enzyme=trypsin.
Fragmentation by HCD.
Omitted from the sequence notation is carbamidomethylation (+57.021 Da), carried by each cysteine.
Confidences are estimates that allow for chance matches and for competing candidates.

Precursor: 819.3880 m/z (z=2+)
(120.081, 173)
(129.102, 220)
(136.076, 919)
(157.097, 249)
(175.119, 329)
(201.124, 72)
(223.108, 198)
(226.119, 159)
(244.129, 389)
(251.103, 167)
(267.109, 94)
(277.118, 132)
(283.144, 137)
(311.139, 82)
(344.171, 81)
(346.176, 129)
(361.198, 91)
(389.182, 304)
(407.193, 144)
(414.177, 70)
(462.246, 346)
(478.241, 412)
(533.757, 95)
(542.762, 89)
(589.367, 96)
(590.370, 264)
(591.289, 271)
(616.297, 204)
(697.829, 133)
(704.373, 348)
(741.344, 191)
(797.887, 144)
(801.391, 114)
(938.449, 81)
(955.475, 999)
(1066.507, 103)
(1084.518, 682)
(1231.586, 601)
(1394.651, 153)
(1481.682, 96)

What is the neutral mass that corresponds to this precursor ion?
The neutral mass is 1636.761 Da, from (m/z − 1.00728) × 2.

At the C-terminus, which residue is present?
The residue is arginine (R).

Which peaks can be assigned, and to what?
- y1, 175.12
- y2, 361.20
- y3, 462.25
- y4, 591.29
- y5, 704.37
- y7, 955.48
- y7²⁺, 478.24
- y8, 1084.52
- y8²⁺, 542.76
- y9, 1231.59
- y9²⁺, 616.30
- y10, 1394.65
- y10²⁺, 697.83
- y11, 1481.68
- y11²⁺, 741.34
- b1, 157.10
- b2, 244.13
- b3, 407.19
- y2-NH3, 344.17
- y6-NH3, 801.39
- y7-NH3, 938.45
- y8-H2O, 1066.51
- y8-H2O²⁺, 533.76
- b2-H2O, 226.12
- b3-H2O, 389.18
- a1, 129.10
- internal SY-CO, 223.11
- internal SY, 251.10
- internal EH, 267.11
- internal FE, 277.12
- internal YF-CO, 283.14
- internal YF, 311.14
- internal FEH, 414.18
- immonium F, 120.08
- immonium Y, 136.08

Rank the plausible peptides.
[Carbamyl]-LSYFEHNLETWR 99%

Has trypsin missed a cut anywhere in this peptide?
Zero.

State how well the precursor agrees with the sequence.
Taking 819.3890 as the calculated m/z, the error equals -1.2 ppm.